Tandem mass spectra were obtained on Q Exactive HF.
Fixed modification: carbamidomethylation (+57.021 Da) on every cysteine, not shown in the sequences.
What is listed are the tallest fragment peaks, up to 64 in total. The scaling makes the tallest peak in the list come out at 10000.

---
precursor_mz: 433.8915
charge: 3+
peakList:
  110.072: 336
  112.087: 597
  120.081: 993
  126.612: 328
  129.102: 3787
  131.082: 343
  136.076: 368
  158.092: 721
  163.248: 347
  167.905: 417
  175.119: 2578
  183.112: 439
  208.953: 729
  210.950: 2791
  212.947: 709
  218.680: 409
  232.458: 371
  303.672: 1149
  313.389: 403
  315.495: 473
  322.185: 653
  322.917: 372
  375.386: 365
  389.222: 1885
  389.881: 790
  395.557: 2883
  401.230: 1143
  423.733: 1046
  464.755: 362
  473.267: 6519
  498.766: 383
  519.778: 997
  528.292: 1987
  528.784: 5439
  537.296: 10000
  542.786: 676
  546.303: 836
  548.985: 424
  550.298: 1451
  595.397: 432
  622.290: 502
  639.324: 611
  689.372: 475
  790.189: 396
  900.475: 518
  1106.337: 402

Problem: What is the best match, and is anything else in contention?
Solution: KQVS[Phospho]ARDLFR (0.99)

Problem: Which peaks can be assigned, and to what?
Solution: 175.12 y1, 322.19 y2, 550.30 y4, 389.22 y6(2+), 158.09 y1-NH3, 689.37 y5-NH3, 423.73 y7-H3PO4(2+), 473.27 y8-H3PO4(2+), 537.30 y9-H3PO4(2+), 120.08 b2-H2O(2+), 401.23 precursor-H3PO4(3+), 112.09 imm(R-NH3)

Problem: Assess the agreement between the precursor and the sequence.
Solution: The theoretical m/z is 433.8905, which gives an error of +2.3 ppm.

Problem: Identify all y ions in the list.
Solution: y1, y2, y4 and y6.